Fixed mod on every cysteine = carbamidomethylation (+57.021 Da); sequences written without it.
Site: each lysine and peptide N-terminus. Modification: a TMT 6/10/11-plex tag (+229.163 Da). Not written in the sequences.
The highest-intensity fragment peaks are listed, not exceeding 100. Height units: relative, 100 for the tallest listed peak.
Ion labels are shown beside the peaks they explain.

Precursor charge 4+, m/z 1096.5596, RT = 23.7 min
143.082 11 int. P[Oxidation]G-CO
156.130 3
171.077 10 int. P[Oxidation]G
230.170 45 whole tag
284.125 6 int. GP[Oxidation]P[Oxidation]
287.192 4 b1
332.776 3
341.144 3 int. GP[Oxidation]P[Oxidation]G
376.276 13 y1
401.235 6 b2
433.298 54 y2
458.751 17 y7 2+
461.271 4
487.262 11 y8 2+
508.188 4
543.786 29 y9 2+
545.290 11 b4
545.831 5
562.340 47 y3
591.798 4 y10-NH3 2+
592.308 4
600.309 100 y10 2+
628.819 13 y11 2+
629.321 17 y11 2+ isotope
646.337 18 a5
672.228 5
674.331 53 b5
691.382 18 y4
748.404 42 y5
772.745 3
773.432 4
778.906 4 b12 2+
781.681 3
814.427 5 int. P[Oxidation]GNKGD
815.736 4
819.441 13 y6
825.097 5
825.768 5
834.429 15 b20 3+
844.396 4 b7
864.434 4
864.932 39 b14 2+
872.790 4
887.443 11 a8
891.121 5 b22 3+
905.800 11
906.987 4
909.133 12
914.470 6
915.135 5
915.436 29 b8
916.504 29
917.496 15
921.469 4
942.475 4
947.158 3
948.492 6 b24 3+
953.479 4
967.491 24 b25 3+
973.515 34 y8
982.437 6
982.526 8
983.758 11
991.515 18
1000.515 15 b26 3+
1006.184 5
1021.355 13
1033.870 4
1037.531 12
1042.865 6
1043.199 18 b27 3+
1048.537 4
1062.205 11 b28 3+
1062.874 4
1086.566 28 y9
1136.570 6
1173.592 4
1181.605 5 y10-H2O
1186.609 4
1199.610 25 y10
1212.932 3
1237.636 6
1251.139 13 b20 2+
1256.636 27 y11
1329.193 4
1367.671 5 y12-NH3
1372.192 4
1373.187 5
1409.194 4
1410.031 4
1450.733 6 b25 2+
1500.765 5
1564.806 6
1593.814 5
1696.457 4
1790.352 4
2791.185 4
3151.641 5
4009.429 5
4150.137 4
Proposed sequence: GNSGEP[Oxidation]GAP[Oxidation]GNKGDTGAKGEP[Oxidation]GATGVQGP[Oxidation]P[Oxidation]GPAGEEGK
Estimated confidence: likely
Other possibilities: -

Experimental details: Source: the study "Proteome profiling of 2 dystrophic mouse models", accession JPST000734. Derived from Mus musculus. Sample details: strain: C57BL/6 background; material: tibialis anterior muscle; health: mixed: healthy and Duchenne muscular dystrophy models; time: 16 weeks of age; multiplexed genotypes: wild type, mdx, mdx52 (3 mice each); fraction: IEF fraction 55. Digested with trypsin. The fragmentation method was HCD, and the measurements were made on Q Exactive.